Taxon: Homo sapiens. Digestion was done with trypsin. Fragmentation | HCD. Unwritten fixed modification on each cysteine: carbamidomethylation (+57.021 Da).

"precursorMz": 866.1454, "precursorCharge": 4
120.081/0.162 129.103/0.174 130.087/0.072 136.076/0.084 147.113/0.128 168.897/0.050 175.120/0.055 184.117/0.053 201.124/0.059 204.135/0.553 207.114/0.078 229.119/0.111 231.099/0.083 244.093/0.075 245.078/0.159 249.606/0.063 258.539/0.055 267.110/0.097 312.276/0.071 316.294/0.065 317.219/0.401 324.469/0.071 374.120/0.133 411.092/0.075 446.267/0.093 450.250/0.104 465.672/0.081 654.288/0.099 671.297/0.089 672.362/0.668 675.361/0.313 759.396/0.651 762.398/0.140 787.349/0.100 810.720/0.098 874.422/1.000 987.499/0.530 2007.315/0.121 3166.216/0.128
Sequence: EHQFDSKNEDLTELLNGMDEELDSPEELGK (prob. 0.90)
Modifications: none; Calculated mass: 3460.5464 Da; Explained intensity: 74%; Cleavages seen: 10 of 29; From protein: Ankyrin-3 (ANK3, Q12955); Precursor neutral mass: 3460.552 Da; Order not fixed by the main ion series: E1-H2, Q3-E13, L14-E21, P25-E26
Fragment ions:
120.081/0.162[imm F] 129.103/0.174[y(1)-18] 130.087/0.072[y(1)-17] 136.076/0.084[none] 147.113/0.128[y(1)] 168.897/0.050[none] 175.120/0.055[none] 184.117/0.053[none] 201.124/0.059[int. DL-28] 204.135/0.553[y(2)] 207.114/0.078[none] 229.119/0.111[int. DL] 231.099/0.083[int. TE] 244.093/0.075[int. NE] 245.078/0.159[int. ED] 249.606/0.063[none] 258.539/0.055[none] 267.110/0.097[b(2)] 312.276/0.071[none] 316.294/0.065[none] 317.219/0.401[y(3)] 324.469/0.071[none] 374.120/0.133[int. DEE] 411.092/0.075[none] 446.267/0.093[y(4)] 450.250/0.104[none] 465.672/0.081[none] 654.288/0.099[none] 671.297/0.089[none] 672.362/0.668[y(6)] 675.361/0.313[none] 759.396/0.651[y(7)] 762.398/0.140[none] 787.349/0.100[b(13)(2+)] 810.720/0.098[none] 874.422/1.000[y(8)] 987.499/0.530[y(9)] 2007.315/0.121[none] 3166.216/0.128[none]